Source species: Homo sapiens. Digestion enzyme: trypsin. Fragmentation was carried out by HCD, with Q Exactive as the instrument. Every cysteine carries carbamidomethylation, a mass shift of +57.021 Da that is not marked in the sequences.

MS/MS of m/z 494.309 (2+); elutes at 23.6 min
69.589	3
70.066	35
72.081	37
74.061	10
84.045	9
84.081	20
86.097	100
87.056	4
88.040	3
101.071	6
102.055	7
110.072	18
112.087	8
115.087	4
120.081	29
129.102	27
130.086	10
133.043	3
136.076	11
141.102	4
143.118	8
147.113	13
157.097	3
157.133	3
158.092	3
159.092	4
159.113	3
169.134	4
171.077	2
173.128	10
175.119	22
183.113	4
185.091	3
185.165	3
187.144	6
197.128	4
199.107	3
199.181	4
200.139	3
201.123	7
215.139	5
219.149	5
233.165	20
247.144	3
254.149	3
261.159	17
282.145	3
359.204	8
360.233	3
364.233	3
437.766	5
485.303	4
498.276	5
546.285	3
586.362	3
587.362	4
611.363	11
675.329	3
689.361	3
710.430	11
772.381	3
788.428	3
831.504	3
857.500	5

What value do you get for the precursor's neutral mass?
986.603 Da. Working: subtract the proton mass 1.00728 from the m/z, then multiply by 2.

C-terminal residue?
R, arginine.

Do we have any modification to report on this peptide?
Nope.

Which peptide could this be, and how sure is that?
1. LFVIRPSR | near certain, 99%

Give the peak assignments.
70.066 [immonium P], 72.081 [immonium V], 86.097 [immonium L/I], 112.087 [immonium R-NH3], 120.081 [immonium F], 157.097 [int. PS-CO], 158.092 [y(1)-NH3], 175.119 [y(1)], 185.091 [int. PS], 219.149 [int. FV-CO], 233.165 [a(2)], 247.144 [int. FV], 261.159 [b(2)], 359.204 [y(3)], 364.233 [y(6)++], 437.766 [y(7)++], 485.303 [parent-H2O++], 498.276 [y(4)-NH3], 611.363 [y(5)-NH3], 710.430 [y(6)-NH3], 857.500 [y(7)-NH3]